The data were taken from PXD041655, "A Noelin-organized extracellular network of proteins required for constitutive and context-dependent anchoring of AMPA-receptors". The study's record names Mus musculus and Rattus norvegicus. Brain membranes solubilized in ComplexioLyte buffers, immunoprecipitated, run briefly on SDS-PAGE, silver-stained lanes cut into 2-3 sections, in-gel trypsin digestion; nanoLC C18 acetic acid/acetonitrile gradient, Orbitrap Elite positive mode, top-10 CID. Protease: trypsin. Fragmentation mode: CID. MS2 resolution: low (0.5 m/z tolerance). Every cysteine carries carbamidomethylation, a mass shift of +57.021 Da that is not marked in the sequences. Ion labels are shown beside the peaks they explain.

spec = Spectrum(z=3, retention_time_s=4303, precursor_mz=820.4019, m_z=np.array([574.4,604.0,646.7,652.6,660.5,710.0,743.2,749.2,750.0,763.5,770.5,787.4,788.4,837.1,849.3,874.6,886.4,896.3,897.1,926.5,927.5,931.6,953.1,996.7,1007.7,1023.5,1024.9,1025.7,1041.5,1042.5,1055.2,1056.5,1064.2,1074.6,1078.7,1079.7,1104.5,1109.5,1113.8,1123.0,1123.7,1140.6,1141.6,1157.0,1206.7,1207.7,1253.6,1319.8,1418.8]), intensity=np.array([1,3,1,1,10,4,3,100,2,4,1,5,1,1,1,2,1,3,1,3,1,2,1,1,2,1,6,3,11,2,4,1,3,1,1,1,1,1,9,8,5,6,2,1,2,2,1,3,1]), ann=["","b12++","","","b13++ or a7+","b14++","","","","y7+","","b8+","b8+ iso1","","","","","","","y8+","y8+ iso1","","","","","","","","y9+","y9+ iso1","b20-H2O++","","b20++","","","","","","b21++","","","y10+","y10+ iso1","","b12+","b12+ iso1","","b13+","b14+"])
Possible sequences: {"IQFGGANVSGFQIVDYDDSLVSK": 0.99}
Modified residues: none
Precursor neutral mass: 2458.184 Da
Residues the ladder does not order: I1-V8, S9-Q12, D17-L20, S22-K23